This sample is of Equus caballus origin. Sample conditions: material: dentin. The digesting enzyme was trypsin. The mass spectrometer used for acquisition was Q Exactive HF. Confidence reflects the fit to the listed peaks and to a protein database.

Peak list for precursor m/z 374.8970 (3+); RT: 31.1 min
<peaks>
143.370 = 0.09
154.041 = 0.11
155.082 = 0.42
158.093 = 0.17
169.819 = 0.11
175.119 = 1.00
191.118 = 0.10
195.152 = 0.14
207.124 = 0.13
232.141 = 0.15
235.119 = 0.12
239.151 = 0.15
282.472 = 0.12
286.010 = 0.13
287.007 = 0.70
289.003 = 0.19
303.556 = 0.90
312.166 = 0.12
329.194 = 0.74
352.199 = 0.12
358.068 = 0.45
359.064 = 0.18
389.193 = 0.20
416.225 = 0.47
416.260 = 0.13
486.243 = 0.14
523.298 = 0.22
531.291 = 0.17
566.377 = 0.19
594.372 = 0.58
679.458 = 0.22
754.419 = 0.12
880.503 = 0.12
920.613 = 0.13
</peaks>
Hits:
* LVRPAGLSPGR [near certain]
Modifications: none | Molecular formula: C49H87N17O13 | Calculated mass: 1121.6669 Da | Intensity explained: 41% | Protein's organism: Equus caballus | Measured neutral mass: 1121.669 Da
Identified fragments: y1+ = 175.119; y2+ = 232.141; y3+ = 329.194; y4+ = 416.225; y8+ = 754.419; b6+ = 594.372; y1-NH3+ = 158.093; y3-NH3+ = 312.166; b2-H2O+ = 195.152; a6+ = 566.377